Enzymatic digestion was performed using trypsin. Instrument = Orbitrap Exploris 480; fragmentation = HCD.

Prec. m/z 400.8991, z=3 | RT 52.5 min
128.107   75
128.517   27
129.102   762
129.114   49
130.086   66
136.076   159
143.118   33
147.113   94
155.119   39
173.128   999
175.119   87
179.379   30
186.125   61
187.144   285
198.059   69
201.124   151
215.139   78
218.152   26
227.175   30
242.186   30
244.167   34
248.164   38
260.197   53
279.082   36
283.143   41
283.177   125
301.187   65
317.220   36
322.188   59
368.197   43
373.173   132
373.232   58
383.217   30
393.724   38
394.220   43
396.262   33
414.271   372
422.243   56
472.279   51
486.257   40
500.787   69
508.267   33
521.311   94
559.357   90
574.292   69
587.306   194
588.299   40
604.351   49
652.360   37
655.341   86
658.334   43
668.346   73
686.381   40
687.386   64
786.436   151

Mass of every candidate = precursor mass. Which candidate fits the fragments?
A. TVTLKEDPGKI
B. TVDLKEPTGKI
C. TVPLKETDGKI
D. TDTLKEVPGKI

Candidate A, TVTLKEDPGKI. Totals of matched b and y ions: 9 for A, 5 for B, 4 for C and 4 for D.

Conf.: 0.99
Labelled peaks: a2+ at 173.128; b2+ at 201.124; y2-H2O+ at 242.186; y2+ at 260.197; internal PGK at 283.177; y3+ at 317.220; internal KED at 373.173; y7++ at 393.724; b7++ at 394.220; y4-H2O+ at 396.262; y4+ at 414.271; internal TLKE at 472.279; internal LKED at 486.257; y9++ at 500.787; y6+ at 658.334; y7+ at 786.436